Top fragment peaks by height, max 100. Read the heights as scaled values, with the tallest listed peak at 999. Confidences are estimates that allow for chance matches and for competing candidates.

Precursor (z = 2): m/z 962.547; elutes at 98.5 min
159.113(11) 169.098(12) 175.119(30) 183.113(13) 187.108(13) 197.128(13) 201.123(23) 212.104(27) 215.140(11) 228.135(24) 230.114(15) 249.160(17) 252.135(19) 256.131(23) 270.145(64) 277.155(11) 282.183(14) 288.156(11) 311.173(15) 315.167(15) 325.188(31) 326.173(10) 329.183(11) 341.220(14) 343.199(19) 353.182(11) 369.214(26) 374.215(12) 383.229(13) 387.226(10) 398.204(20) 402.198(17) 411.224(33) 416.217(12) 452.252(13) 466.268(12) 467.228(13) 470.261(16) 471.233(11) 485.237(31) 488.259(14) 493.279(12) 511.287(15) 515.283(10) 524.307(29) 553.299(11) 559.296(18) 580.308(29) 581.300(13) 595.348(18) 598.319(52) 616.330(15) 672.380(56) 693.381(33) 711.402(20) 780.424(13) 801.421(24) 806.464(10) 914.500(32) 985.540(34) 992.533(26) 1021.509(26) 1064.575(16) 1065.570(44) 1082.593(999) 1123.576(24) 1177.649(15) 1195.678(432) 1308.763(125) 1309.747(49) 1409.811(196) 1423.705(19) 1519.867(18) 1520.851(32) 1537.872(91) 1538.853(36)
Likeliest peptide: ISSVQTIIPALELANAQR
Estimated probability: 99%
Mods: none; Theoretical neutral mass: 1923.0789 Da; Intensity explained: 84%; Backbone bonds with an ion: 15 of 17; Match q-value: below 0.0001; Protein: Heat shock protein 60 (g.30881, A0A1B6GGG3)
Fragment annotation:
| m/z | ion |
|---|---|
| 1082.593 | y10 |
| 1195.678 | y11 |
| 1409.811 | y13 |
| 1308.763 | y12 |
| 1537.872 | y14 |
| 270.145 | b3-H2O |
| 672.380 | y6 |
| 598.319 | b6-H2O |
| 1065.570 | y10-NH3 |
| 985.540 | y9 |
| 411.224 | internal PALE |
| 914.500 | y8 |
| 1520.851 | y14-NH3 |
| 325.188 | internal QTI-H2O |
| 175.119 | y1 |
| 524.307 | internal PALEL |
| 212.104 | internal QT-H2O |
| 369.214 | b4-H2O |
| 801.421 | y7 |
| 228.135 | internal VQ |
| 201.123 | b2 |
| 711.402 | b7-H2O |
| 343.199 | internal QTI |
| 595.348 | internal PALELA |
| 559.296 | y5 |
| 1519.867 | y14-H2O |
| 402.198 | internal SSVQ |
| 1064.575 | y10-H2O |
| 616.330 | b6 |
| 311.173 | internal VQT-H2O |
| 230.114 | internal QT |
| 315.167 | internal SVQ |
| 282.183 | internal IPA |
| 488.259 | y4 |
| 183.113 | b2-H2O |
| 187.108 | internal SV |
| 197.128 | internal TI-H2O |
| 416.217 | internal SVQT |
| 374.215 | y3 |
| 169.098 | internal PA |
| 493.279 | y9^2+ |
| 159.113 | internal SV-CO |
| 329.183 | internal VQT |
| 215.140 | internal TI |
| 288.156 | b3 |
| 471.233 | y4-NH3 |
| 387.226 | b4 |
| 515.283 | b5 |

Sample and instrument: Experimental condition: organism: Cuerna striata; material: spermatostyles (pooled from several males); extract: SDS-PAGE gel slice, in-gel tryptic digest; fraction: gel slice 2. For digestion, trypsin was used. Run on Orbitrap Fusion Lumos.